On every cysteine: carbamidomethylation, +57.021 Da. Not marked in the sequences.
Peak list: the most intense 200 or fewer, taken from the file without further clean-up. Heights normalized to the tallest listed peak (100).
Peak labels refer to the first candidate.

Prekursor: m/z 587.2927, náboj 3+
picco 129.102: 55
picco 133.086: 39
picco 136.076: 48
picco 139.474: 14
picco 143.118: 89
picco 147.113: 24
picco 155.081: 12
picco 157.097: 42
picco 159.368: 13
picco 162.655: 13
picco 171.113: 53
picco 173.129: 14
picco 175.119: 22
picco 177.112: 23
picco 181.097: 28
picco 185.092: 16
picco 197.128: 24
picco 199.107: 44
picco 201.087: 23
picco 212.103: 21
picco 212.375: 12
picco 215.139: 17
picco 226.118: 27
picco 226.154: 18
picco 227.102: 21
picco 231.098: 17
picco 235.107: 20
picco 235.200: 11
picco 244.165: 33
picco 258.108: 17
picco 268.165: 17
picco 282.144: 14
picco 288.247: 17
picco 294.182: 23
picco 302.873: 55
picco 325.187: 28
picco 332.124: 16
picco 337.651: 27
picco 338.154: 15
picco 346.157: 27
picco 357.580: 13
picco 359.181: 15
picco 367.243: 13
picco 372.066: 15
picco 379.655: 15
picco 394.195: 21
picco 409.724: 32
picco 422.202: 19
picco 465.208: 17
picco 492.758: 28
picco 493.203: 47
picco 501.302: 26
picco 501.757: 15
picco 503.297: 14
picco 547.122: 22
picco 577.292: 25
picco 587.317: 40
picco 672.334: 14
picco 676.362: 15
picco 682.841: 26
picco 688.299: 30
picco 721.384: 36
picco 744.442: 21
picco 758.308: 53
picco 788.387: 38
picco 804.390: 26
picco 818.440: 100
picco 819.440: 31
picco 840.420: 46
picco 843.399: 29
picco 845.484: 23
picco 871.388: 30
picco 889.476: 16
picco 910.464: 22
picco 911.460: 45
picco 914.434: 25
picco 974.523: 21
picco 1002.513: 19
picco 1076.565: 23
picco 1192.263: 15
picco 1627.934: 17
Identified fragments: y1 +K 147.113, y5 501.302, y7 +GY 721.384, y8 +P 818.440, y8^2+ 409.724, y9 +A 889.476, y13^2+ 682.841, y15^2+ +PN 788.387, b2 +SP 185.092, b3 +P 282.144, b7 758.308, b8 +I 871.388, y1-H2O 129.102, a2 157.097, a8 843.399, APG internal 226.118, GPL internal 268.165, imm. Y 136.076, y8 isotope 819.440
Shortlist:
  SPPNPENIAPGYSGPLK, carrying a sodium ion in place of a proton (+21.982 Da) at an undetermined site 0.90
Protein: Myozenin-2 (Myoz2, Q9JJW5); Location: 116-132; Species: Mus musculus

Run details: The specimen is from Mus musculus. Conditions of this sample: treatment: IgG control pull-down. The sample was digested using trypsin. Tandem mass spectra were obtained on Q Exactive by means of HCD fragmentation.